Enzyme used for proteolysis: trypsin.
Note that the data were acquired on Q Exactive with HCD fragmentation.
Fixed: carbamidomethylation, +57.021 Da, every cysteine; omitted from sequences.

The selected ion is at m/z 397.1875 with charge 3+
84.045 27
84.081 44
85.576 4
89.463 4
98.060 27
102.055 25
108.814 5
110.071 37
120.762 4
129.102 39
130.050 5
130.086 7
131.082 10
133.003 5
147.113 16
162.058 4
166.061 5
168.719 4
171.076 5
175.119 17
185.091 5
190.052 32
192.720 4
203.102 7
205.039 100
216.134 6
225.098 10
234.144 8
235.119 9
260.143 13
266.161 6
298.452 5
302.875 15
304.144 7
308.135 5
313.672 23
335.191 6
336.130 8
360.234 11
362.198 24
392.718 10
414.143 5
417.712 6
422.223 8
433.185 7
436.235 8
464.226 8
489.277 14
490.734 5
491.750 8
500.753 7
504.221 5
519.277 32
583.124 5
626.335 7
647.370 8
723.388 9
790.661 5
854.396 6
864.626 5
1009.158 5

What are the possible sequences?
* [+42.0106]-M[+15.9949]ESHKPSTSK, probability 99%

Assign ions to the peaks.
147.11 y1+ +K, 234.14 y2+ +S, 335.19 y3+ +T, 422.22 y4+ +S, 519.28 y5+ +P, 260.14 y5++, 647.37 y6+ +K, 392.72 y7++ +H, 436.24 y8++ +S, 500.75 y9++ +E, 190.05 b1+ +[+42.0106]-M[+15.9949], 129.10 y1-H2O+, 130.09 y1-NH3+, 216.13 y2-H2O+, 203.10 y4-NH3++, 491.75 y9-H2O++, 162.06 a1+, 84.05 imm. E-H2O, 84.08 imm. K-NH3, 102.06 imm. E, 110.07 imm. H

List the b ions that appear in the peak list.
b1.

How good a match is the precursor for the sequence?
Error -3.2 ppm vs. calculated m/z 397.1888.